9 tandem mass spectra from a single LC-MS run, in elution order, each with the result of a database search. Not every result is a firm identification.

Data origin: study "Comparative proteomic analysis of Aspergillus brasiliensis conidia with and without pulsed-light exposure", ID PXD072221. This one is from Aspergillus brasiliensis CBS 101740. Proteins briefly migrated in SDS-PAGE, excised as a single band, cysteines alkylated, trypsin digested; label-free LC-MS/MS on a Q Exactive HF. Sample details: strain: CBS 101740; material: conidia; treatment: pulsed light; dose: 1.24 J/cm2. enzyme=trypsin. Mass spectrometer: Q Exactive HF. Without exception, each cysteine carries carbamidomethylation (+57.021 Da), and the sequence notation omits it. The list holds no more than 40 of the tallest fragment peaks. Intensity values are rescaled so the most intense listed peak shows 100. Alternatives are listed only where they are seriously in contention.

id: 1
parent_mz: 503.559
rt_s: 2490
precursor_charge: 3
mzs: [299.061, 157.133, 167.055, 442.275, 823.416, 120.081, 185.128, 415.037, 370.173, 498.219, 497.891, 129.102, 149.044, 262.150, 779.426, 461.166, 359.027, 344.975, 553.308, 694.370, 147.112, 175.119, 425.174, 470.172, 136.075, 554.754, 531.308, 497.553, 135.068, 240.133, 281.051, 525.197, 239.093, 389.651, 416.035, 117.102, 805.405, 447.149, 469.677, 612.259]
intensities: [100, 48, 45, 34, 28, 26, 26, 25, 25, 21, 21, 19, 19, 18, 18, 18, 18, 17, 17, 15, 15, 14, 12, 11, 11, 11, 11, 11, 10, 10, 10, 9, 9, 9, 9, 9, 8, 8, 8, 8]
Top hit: EGVDLSGQDQPLGR, carrying a calcium ion in place of two protons (+37.947 Da) at an undetermined site
Posterior probability: 0.40
Ion assignments:
175.119 y1
442.275 y4
497.553 precursor-18^3+
498.219 y9^2+
553.308 y5-17
554.754 y10^2+

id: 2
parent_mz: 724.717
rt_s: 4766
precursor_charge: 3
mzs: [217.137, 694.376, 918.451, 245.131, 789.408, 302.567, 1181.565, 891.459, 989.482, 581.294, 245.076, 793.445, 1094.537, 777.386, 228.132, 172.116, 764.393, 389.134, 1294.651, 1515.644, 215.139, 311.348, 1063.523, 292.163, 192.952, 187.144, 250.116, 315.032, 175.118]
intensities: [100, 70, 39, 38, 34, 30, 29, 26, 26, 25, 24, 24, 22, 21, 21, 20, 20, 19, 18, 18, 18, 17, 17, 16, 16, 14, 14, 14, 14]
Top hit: MIIYKDIISGDEVLADTFK at M+1
Posterior probability: 0.90
Ion assignments:
217.137 a2
245.076 internal-DE
245.131 b2
292.163 internal-YK
581.294 y5
694.376 y6
764.393 b6
793.445 y7
1094.537 y10
1181.565 y11
1294.651 y12

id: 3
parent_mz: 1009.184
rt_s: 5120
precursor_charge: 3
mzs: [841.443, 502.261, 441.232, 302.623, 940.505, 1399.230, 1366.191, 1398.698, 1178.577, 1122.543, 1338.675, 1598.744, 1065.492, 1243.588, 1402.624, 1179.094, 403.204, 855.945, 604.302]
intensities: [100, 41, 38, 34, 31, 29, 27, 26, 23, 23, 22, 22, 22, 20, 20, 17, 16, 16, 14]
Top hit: QVPTLEILLSESDFITCHVPELPETR at M+2
Posterior probability: 0.55
Other possibilities: Q[Deamidated]VPTLEILLSESDFITCHVPELPETR at M+1 [0.05]
A deamidated peptide is hard to tell from a heavier isotope of the unmodified one.
Ion assignments, assuming the first:
441.232 internal-PTLE
502.261 y4
841.443 y7
940.505 y8
1065.492 y18^2+
1178.577 y20^2+
1366.191 b24-17^2+
1398.698 y24^2+

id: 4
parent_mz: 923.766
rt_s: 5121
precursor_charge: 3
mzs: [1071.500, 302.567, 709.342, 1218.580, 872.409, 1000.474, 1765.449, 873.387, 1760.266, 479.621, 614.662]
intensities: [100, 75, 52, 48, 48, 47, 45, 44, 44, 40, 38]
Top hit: FAVLM[Oxidation]AEIGEQEDTFAQYLEEYR at M+1
Posterior probability: 0.60
Ion assignments:
709.342 y5
872.409 y6
1000.474 y7
1071.500 y8
1218.580 y9

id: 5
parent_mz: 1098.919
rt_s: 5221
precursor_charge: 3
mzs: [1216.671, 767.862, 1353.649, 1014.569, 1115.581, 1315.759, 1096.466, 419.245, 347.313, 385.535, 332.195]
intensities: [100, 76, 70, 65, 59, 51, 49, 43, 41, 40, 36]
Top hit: FLAPNPAQSEDTHSSLVALVTTGGDLLIADLK at M+1
Posterior probability: 0.55
Ion assignments:
332.195 b3
1014.569 y10
1216.671 y12
1315.759 y13

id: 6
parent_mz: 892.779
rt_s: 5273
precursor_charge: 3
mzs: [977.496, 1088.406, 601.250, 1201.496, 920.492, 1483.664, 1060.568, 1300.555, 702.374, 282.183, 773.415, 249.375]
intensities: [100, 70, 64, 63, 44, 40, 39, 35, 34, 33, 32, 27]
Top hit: IGGDDESGDGANIVLSVVGFAADGQALK at M+1
Posterior probability: 0.90
Ion assignments:
702.374 y7
773.415 y8
920.492 y9
977.496 y10
1088.406 b12
1201.496 b13
1300.555 b14
1483.664 b16-17

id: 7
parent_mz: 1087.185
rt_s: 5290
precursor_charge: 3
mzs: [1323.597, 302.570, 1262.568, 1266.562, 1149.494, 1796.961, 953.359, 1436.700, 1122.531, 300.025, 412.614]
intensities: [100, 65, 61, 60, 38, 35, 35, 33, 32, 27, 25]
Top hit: IFLEDEETDGIIM[Oxidation]IGEIGGSAEEDAAEFLK at M+2
Posterior probability: 0.60
Ion assignments:
1122.531 y10
1149.494 b10
1262.568 b11
1266.562 y12
1323.597 y13
1436.700 y14

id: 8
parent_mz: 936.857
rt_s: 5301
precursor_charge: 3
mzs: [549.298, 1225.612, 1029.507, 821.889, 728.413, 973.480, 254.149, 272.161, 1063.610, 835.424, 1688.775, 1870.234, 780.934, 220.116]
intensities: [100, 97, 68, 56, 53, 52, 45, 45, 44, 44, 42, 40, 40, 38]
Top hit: TLGVGPPGSALLFVIASPVGPYYPTGFK at M+3
Posterior probability: 0.60
Ion assignments:
254.149 b3-18
272.161 b3
549.298 y5
1029.507 y9
1063.610 b12
1225.612 y11

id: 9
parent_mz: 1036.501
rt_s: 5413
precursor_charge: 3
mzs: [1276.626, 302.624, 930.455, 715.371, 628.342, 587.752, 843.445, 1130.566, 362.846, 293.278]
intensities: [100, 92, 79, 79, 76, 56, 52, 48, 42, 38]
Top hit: QYTDN[Deamidated]GDQWPELLGVLFQASQSPDAGLR at M+1
Posterior probability: 0.45
Other possibilities: QYTDNGDQWPELLGVLFQASQSPDAGLR at M+2 [0.10]
A deamidated peptide is hard to tell from a heavier isotope of the unmodified one.
Ion assignments, assuming the first:
628.342 y6
715.371 y7
843.445 y8
930.455 y9
1276.626 y12